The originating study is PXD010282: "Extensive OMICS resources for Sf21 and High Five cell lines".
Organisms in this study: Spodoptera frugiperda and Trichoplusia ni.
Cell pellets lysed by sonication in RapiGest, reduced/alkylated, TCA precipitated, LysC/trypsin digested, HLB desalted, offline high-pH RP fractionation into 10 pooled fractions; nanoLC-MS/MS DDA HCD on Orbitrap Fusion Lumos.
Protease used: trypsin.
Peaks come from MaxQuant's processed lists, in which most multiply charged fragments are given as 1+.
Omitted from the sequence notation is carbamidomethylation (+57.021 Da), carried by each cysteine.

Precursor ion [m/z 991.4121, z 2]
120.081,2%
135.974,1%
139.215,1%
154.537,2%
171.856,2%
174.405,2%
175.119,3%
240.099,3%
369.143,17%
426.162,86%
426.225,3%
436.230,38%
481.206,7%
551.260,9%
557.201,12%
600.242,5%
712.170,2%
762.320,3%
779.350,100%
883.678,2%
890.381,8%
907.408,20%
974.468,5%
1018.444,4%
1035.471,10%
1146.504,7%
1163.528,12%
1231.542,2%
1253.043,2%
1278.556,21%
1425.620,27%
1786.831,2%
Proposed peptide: [Gln->pyro-Glu]-QEQGMFDQQQPMDGGFR (confidence 0.99)
Formula: C83H120N24O29S2; Theoretical neutral mass: 1980.8094 Da; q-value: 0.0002; Protein match: Hrp65 protein-like (LOC113497793, A0A7E5VYF5); Position in protein: 604-620; Species: Trichoplusia ni; Neutral mass: 1980.810 Da; Residues whose order the peaks leave open: Q1-Q3, P11-M12, G14-F16
Labelled peaks: 175.119 y1, 436.230 y4, 551.260 y5, 779.350 y7, 907.408 y8, 1035.471 y9, 1163.528 y10, 1278.556 y11, 1425.620 y12, 369.143 b3, 426.162 b4, 557.201 b5, 762.320 y7-NH3, 890.381 y8-NH3, 1018.444 y9-NH3, 1146.504 y10-NH3, 120.081 F immonium